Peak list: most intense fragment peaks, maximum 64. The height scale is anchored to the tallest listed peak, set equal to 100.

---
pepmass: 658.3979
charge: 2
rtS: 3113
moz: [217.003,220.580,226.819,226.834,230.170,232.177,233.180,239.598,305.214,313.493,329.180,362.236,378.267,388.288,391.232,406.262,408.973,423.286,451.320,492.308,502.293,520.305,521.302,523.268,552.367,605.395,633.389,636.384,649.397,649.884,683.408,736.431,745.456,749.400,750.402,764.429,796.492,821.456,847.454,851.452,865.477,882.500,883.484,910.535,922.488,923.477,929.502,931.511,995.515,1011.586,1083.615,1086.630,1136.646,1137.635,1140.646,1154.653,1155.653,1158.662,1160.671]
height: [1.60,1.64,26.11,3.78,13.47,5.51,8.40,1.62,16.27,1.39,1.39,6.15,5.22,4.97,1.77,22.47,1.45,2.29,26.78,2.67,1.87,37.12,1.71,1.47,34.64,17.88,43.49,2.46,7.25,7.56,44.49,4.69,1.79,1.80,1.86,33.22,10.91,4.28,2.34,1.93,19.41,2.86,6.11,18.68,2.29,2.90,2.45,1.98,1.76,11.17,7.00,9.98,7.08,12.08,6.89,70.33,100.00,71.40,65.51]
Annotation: {"cleaved tag": 305.214, "a1+": 378.267, "b1+": 406.262, "y1+": 451.320, "y2+": 552.367, "a4+": 605.395, "b4+": 633.389, "parent-H2O++": 649.397, "parent-NH3++": 649.884, "y3+": 683.408, "a5+": 736.431, "b5+": 764.429, "b6+": 865.477, "y6+": 910.535}
Proposed sequence: [TMTpro]-TIGGMTK[TMTpro]
Confidence: medium
Measured neutral mass: 1314.781 Da

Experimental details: Species: Bdellovibrio bacteriovorus HD100. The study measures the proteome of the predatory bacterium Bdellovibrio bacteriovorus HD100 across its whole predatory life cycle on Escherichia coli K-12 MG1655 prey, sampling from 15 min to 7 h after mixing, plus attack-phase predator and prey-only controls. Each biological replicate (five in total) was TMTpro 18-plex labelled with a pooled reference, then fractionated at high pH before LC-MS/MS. The sample: strain: HD100 and K-12 MG1655; material: cell pellet; genotype: wild type; medium: Ca/HEPES buffer. The digest was prepared with trypsin. Spectra from Orbitrap Fusion Lumos.